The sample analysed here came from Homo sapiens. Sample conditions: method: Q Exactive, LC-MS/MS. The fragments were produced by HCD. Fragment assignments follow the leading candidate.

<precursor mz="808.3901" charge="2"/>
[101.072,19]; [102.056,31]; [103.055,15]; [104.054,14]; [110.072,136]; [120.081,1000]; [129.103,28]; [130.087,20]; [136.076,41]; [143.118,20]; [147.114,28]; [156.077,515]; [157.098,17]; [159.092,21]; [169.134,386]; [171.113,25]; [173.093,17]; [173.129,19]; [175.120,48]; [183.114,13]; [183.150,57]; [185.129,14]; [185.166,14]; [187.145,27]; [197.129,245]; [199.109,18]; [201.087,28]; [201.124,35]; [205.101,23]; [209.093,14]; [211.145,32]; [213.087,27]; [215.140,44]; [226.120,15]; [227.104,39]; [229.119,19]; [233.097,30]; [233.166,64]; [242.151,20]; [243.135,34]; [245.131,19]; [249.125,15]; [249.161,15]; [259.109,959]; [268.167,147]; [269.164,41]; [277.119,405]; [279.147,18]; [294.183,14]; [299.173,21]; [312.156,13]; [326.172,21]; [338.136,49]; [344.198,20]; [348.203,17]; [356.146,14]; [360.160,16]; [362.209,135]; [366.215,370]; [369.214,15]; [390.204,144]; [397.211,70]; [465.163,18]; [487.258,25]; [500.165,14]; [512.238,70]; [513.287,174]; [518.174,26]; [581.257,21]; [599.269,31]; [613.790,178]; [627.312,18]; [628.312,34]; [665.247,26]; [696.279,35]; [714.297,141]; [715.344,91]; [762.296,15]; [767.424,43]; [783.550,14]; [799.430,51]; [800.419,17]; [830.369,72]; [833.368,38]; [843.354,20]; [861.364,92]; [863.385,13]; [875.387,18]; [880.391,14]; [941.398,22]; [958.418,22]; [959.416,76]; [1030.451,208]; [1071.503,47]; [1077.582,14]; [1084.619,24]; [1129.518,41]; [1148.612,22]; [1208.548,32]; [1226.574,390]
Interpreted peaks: [(156.077, "y1"), (269.164, "y2"), (366.215, "y3"), (513.287, "y4"), (628.312, "y5"), (715.344, "y6"), (830.369, "y7"), (959.416, "y8"), (1030.451, "y9"), (1129.518, "y10"), (1226.574, "y11"), (613.790, "y11++"), (277.119, "b2"), (390.204, "b3"), (487.258, "b4"), (348.203, "y3-H2O"), (941.398, "y8-H2O"), (259.109, "b2-H2O"), (102.056, "a1"), (249.125, "a2"), (362.209, "a3"), (143.118, "internal-VA-CO"), (169.134, "internal-PV-CO"), (171.113, "internal-VA"), (173.093, "internal-AE-CO"), (183.150, "internal-IP-CO"), (197.129, "internal-PV"), (201.087, "internal-AE"), (211.145, "internal-IP"), (245.131, "internal-FP"), (268.167, "internal-PVA"), (397.211, "internal-PVAE"), (465.163, "internal-DSDF"), (512.238, "internal-PVAED"), (599.269, "internal-PVAEDS"), (110.072, "immonium H"), (120.081, "immonium F")]
Candidate: [Acetyl]-SFIPVAEDSDFPIH
Certainty: 0.99
PTMs: acetylation on the N-terminus | Formula: C75H106N16O24 | Calculated monoisotopic mass: 1614.7566 Da | Mass error: +5.6 ppm | Bonds covered: 12 of 13 | Precursor neutral mass: 1614.766 Da